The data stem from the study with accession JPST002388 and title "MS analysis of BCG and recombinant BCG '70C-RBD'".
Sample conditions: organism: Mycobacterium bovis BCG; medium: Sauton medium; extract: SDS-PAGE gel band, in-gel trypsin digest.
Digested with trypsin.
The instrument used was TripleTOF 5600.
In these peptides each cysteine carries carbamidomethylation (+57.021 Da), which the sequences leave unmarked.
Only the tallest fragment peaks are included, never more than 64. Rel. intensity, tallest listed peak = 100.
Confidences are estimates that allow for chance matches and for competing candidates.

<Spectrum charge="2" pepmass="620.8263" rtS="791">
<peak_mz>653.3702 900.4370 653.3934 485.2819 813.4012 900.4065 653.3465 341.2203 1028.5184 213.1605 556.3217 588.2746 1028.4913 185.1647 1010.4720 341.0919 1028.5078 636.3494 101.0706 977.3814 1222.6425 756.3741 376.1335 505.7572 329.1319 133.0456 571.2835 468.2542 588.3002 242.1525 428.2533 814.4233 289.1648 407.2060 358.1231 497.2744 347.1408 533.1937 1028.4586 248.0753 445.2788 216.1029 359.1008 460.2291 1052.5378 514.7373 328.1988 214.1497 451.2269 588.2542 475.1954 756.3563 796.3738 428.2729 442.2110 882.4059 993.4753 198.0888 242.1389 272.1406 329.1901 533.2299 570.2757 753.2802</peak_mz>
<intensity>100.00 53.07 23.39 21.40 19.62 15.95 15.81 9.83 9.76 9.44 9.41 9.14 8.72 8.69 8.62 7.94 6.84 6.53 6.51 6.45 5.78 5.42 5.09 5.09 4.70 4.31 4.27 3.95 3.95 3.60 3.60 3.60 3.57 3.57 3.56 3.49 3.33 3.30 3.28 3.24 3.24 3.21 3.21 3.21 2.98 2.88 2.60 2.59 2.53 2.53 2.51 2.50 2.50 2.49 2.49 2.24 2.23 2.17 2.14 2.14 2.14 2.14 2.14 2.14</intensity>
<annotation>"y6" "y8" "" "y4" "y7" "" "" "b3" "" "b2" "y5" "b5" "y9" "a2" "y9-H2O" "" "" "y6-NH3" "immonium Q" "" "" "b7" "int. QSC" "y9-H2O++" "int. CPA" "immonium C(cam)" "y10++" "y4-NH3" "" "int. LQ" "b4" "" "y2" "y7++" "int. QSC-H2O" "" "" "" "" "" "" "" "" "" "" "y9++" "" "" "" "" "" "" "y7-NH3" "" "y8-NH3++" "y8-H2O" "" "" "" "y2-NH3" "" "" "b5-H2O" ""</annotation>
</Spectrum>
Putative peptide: VLQSCPAPVNR
Estimated probability: 0.99
PTMs: only the fixed ones | Cleavages seen: 8 of 10 | Peptide ends: one end was not made by the enzyme